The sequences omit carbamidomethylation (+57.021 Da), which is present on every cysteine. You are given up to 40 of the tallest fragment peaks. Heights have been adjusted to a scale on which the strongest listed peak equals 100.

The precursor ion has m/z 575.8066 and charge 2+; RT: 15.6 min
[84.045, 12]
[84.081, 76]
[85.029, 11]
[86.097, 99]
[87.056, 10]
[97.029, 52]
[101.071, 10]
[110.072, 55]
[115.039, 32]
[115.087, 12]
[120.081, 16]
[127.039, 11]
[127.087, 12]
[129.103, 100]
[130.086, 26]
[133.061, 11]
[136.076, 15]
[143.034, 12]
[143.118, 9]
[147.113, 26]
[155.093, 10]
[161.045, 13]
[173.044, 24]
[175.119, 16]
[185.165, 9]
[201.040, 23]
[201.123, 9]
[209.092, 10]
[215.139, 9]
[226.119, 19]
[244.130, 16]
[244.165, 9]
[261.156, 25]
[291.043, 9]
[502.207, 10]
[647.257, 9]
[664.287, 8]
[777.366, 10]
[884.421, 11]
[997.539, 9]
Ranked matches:
* KFCNNIINK | 0.98
Chemical formula: C50H83N15O14S
Monoisotopic mass: 1149.5965 Da
Error: +1.9 ppm
Explained intensity: 51%
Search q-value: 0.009
From protein: Vacuolar protein sorting-associated protein 9, putative (PF3D7_0815800, Q8IAZ5)
Position in protein: 1769-1777
Order not fixed by the main ion series: K1-N5
Fragment ions:
| m/z | ion |
|---|---|
| 84.08 | imm. K-17 |
| 86.10 | imm. L/I |
| 87.06 | imm. N |
| 120.08 | imm. F |
| 129.10 | y1-18 |
| 130.09 | y1-17 |
| 147.11 | y1 |
| 244.13 | y2-17 |
| 244.17 | y4(2+) |
| 261.16 | y2 |
| 502.21 | internal CNNI |
| 647.26 | b5-17 |
| 664.29 | b5 |
| 777.37 | b6 |

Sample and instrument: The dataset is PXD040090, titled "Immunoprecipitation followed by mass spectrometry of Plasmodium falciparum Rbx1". The material is from Plasmodium falciparum 3D7. Enzyme used for proteolysis: trypsin. MS instrument: Q Exactive HF | fragmentation: HCD.